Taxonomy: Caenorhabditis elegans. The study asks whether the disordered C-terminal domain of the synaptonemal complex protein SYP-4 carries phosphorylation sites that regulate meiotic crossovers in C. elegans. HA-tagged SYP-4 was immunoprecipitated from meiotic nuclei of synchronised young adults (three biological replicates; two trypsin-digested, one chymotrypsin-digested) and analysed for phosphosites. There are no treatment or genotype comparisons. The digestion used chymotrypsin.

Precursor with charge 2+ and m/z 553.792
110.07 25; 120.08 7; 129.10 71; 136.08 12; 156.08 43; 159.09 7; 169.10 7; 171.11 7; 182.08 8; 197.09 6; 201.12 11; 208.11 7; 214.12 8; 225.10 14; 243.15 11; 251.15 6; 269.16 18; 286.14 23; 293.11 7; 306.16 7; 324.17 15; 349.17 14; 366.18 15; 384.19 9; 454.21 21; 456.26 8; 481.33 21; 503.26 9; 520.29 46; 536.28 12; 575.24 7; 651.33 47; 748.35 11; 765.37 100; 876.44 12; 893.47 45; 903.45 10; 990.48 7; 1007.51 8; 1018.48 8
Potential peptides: {"VNKNMPRTF": "99%"}
Elemental formula: C48H79N15O13S | Calculated monoisotopic mass: 1105.5702 Da | Bond coverage: 5 of 8 | Source protein: Acetyl-CoA hydrolase (acer-1, Q18599) | Protein positions: 186-194 | Protein's organism: Caenorhabditis elegans | Observed mass: 1105.569 Da | Order not fixed by the main ion series: P6-F9
Explained peaks: y4 at 520.29, y5 +M at 651.33, y6 +N at 765.37, y7 +K at 893.47, y8 +N at 1007.51, b2 +VN at 214.12, b4 +KN at 456.26, y4-17 at 503.26, y6-17 at 748.35, y7-17 at 876.44, y8-17 at 990.48, b2-17 at 197.09, int NK at 243.15, F immonium at 120.08